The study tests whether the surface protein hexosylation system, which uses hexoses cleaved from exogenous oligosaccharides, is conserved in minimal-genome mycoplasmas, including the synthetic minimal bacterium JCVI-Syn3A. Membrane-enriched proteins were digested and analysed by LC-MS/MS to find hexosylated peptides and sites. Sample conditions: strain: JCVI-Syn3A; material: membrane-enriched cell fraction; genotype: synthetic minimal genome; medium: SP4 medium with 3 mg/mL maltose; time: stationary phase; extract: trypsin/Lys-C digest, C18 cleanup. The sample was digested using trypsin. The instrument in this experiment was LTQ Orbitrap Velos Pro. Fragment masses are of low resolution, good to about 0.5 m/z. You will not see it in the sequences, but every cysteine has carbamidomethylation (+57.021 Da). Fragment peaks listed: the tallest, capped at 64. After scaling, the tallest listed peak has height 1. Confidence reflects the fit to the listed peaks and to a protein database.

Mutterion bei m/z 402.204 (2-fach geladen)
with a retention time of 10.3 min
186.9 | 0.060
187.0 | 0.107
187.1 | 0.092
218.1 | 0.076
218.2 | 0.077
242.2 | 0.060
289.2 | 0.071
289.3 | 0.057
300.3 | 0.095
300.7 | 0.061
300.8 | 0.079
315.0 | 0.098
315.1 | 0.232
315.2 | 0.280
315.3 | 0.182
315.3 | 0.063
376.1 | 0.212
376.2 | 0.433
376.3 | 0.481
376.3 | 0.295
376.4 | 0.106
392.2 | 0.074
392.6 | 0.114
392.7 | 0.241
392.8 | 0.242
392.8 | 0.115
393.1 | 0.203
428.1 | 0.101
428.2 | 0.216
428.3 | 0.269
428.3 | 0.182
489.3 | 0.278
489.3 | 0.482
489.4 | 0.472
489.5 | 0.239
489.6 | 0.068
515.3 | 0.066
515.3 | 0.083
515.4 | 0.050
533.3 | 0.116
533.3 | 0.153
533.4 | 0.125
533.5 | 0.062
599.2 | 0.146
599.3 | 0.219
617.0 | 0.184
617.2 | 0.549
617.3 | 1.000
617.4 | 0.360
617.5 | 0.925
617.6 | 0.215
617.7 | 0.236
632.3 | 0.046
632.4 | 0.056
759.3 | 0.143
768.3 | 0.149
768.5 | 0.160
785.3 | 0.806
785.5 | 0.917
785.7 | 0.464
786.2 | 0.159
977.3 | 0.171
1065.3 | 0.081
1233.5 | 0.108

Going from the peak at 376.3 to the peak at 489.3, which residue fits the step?
The spacing comes out at 113.0. That corresponds to leucine or isoleucine (L/I), residue mass 113.1.

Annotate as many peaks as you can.
289.2 y2 +NR, 376.3 y3 +S, 489.3 y4 +I, 617.3 y5 +Q, 187.0 b2 +GE, 315.2 b3 +Q, 428.3 b4 +I, 515.3 b5 +S, 599.3 y5-H2O, 393.1 p-H2O++

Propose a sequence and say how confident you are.
GEQISNR
Certainty: good

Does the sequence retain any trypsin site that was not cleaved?
No site was missed.

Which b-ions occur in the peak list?
b2, b3, b4 and b5.

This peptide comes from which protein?
Small ribosomal subunit protein uS3 (rpsC, Q6MSN1, Mycoplasma mycoides), residues 124 to 130.

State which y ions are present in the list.
y2, y3, y4 and y5.